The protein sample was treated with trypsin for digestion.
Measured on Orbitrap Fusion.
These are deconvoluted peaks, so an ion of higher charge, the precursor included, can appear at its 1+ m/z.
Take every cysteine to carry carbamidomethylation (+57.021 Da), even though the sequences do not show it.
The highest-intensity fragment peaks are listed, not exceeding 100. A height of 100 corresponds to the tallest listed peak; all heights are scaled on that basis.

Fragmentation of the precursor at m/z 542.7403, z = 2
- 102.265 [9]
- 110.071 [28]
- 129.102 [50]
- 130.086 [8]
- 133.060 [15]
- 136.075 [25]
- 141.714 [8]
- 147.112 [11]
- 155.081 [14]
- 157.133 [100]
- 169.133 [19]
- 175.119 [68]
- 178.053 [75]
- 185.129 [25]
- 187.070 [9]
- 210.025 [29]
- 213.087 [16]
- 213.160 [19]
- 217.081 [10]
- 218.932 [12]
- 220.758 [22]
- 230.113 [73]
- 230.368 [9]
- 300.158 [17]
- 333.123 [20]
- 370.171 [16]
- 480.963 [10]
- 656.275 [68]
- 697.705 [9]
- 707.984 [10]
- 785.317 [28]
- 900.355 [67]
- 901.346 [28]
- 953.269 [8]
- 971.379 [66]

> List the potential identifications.
LADEGCTYR [99%]

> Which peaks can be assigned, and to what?
Y immonium 136.075; a2 157.133; y1 175.119; b2 185.129; internal AD 187.070; b3 300.158; y5 656.275; y6 785.317; y7 900.355; y8 971.379